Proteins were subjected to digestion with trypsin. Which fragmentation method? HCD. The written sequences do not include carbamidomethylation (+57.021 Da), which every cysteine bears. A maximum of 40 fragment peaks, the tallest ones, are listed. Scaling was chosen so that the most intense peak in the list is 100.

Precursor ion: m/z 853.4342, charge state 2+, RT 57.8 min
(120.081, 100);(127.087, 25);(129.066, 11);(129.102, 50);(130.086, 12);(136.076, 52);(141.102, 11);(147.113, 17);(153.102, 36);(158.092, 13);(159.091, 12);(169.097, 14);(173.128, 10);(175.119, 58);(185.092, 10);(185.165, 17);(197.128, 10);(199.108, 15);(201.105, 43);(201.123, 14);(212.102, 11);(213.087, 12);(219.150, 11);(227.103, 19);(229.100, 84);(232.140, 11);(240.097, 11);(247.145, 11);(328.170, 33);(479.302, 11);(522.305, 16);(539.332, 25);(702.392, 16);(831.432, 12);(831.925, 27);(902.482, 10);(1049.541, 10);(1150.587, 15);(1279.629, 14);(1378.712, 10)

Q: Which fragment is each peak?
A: immonium F 120.081, b2 229.100, y1 175.119, immonium Y 136.076, a2 201.105, b3 328.170, y5 539.332, y5-NH3 522.305, y6 702.392, y10 1150.587, y11 1279.629, y1-NH3 158.092, y7 831.432, y2 232.140, y9 1049.541

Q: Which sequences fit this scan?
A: PMVVETFAEYPPLGR (0.99)